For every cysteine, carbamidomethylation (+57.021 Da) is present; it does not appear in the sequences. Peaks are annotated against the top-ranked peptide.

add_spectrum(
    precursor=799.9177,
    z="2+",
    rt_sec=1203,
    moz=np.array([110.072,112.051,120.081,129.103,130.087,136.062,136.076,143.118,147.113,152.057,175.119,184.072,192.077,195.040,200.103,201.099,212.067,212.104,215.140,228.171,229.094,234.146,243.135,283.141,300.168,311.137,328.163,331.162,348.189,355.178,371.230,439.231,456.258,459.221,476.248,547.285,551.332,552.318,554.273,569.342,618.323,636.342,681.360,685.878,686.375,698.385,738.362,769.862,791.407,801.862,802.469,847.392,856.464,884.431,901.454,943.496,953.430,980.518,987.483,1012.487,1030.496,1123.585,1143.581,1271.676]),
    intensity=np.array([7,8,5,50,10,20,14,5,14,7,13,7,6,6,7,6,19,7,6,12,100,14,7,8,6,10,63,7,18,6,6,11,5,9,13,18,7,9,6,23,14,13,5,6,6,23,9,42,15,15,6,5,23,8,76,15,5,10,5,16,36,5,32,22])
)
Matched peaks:
- 147.113: y(1) +K
- 234.146: y(2) +S
- 348.189: y(3) +N
- 476.248: y(4) +Q
- 547.285: y(5) +A
- 618.323: y(6) +A
- 901.454: y(8) +PW
- 1030.496: y(9) +E
- 1143.581: y(10) +I
- 1271.676: y(11) +K
- 636.342: y(11) 2+
- 685.878: y(12) 2+ +V
- 229.094: b(2) +NN
- 328.163: b(3) +V
- 456.258: b(4) +K
- 569.342: b(5) +I
- 698.385: b(6) +E
- 1123.585: b(10)
- 129.103: y(1)-H2O
- 130.087: y(1)-NH3
- 331.162: y(3)-NH3
- 459.221: y(4)-NH3
- 884.431: y(8)-NH3
- 1012.487: y(9)-H2O
- 212.067: b(2)-NH3
- 311.137: b(3)-NH3
- 439.231: b(4)-NH3
- 551.332: b(5)-H2O
- 552.318: b(5)-NH3
- 681.360: b(6)-NH3
- 201.099: a(2)
- 300.168: a(3)
- 791.407: p-NH3 2+
- 200.103: internal AQ
- 215.140: internal IE-CO
- 228.171: internal VK
- 243.135: internal IE
- 355.178: internal PWA
- 371.230: internal KIE
- 554.273: internal PWAAQ
- 686.375: y(12) 2+ isotope
Candidates: {"NNVKIEPWAAQNSK": "99%"}
Mods: none
Error: -0.3 ppm
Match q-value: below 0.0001
Residues the ladder does not order: P7-W8

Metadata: Conditions of this sample: organism: mouse cecal microbiota; treatment: 100% U-13C glucose labelling; medium: deoxygenated M9 medium with 0.3 g/L sodium thioglycolate; setting: anaerobic incubation. The proteins had been digested by trypsin. MS2 spectra: HCD, acquired on Orbitrap Fusion Lumos.